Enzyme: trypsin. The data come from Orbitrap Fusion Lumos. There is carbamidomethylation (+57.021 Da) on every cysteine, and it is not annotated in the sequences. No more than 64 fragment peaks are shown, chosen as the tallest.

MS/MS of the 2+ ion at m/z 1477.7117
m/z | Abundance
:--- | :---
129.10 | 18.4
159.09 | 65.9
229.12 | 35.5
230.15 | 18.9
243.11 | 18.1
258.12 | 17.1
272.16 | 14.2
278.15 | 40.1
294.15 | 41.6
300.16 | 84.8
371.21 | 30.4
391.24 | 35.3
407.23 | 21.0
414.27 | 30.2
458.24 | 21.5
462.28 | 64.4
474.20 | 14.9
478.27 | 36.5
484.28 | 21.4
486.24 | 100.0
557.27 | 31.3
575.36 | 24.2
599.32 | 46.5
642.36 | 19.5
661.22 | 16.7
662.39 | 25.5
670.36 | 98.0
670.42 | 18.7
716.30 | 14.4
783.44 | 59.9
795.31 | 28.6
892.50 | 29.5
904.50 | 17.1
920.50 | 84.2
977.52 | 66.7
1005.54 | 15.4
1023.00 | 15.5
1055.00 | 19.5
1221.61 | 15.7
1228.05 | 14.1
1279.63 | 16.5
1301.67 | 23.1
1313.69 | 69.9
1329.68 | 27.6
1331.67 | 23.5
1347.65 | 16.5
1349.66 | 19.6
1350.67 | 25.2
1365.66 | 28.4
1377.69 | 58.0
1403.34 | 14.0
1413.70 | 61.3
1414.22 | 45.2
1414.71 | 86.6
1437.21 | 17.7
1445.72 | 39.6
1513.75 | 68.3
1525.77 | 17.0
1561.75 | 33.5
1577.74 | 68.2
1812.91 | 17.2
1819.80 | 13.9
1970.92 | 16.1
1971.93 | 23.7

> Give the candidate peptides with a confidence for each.
DLAWIALHGPM(ox)GSPDPM(ox)QTNQSIAIMK (firm, 99%)

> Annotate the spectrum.
b4: 486.24
b6: 670.36
b3: 300.16
b8: 920.50
y12-CH4SO: 1313.69
b15-CH4SO: 1513.75
b15: 1577.74
b9: 977.52
imm(W): 159.09
y4: 462.28
b7: 783.44
y12: 1377.69
b5: 599.32
y2: 278.15
parent-CH4SO^2+: 1445.72
b2: 229.12
y3: 391.24
internal-LAW: 371.21
a8: 892.50
b13: 1365.66
y6: 662.39
y5: 575.36
b13-CH4SO: 1301.67
a4: 458.24
a6: 642.36
y1-H2O: 129.10
internal-NQ: 243.11
internal-AW: 258.12
y8: 904.50
y14-CH4SO: 1525.77
b13-H2O: 1347.65
b11: 1221.61
y9: 1005.54
internal-PM(ox)QT: 474.20
internal-PM(ox)QTNQ: 716.30
a3: 272.16

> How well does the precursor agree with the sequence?
The m/z should be 1477.7141 in theory, so the error is -1.6 ppm.

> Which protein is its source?
CARDB domain-containing protein (PIOMA14_I_1237, A0A0S3UJS1), residues 375 to 401; number of other genes with the same peptide: 10.

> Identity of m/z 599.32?
The signal at m/z 599.32 corresponds to b5, namely the first 5 residues (DLAWI), charge 1+.

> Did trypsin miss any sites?
No missed sites.